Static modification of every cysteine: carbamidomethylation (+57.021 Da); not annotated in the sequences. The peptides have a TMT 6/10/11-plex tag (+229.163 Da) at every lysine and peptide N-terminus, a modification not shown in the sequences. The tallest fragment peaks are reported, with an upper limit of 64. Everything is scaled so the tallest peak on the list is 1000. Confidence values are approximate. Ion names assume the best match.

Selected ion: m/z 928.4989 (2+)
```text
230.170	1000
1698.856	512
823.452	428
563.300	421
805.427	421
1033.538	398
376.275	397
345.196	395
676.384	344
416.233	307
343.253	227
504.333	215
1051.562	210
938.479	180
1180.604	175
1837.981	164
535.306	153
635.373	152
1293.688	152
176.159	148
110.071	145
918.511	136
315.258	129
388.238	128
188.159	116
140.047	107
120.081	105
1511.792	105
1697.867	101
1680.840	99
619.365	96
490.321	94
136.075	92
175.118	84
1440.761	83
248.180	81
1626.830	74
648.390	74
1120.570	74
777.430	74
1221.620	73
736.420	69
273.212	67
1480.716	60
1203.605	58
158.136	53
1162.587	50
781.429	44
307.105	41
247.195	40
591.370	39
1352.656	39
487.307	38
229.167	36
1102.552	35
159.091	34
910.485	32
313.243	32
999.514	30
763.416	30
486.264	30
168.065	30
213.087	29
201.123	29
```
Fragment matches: 376.275 = y1 +K, 504.333 = y2 +Q, 635.373 = y3 +M, 736.420 = y4 +T, 823.452 = y5 +S, 938.479 = y6 +D, 1051.562 = y7 +L, 1180.604 = y8 +E, 1293.688 = y9 +L, 1440.761 = y10 +F, 1511.792 = y11 +A, 345.196 = b1 +D, 416.233 = b2 +A, 563.300 = b3 +F, 676.384 = b4 +L, 805.427 = b5 +E, 918.511 = b6 +L, 1033.538 = b7 +D, 1120.570 = b8 +S, 1221.620 = b9 +T, 1352.656 = b10 +M, 1480.716 = b11 +Q, 487.307 = y2-NH3, 1162.587 = y8-H2O, 1102.552 = b8-H2O, 1203.605 = b9-H2O, 388.238 = a2, 535.306 = a3, 648.390 = a4, 777.430 = a5, 120.081 = imm(F), 230.170 = tag ion
Plausible peptides:
1. DAFLELDSTMQK	99%
Chemical formula: C76[13C]8H136N16[15N]2O26S
Calculated mass: 1854.9803 Da
Mass error: +1.6 ppm
Taxon: Nematostella vectensis

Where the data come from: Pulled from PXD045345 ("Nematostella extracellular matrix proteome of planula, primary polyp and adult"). Source organism: Nematostella vectensis. Sample conditions: material: decellularized mesoglea (extracellular matrix). Enzyme: trypsin. Instrument for these spectra: Q Exactive.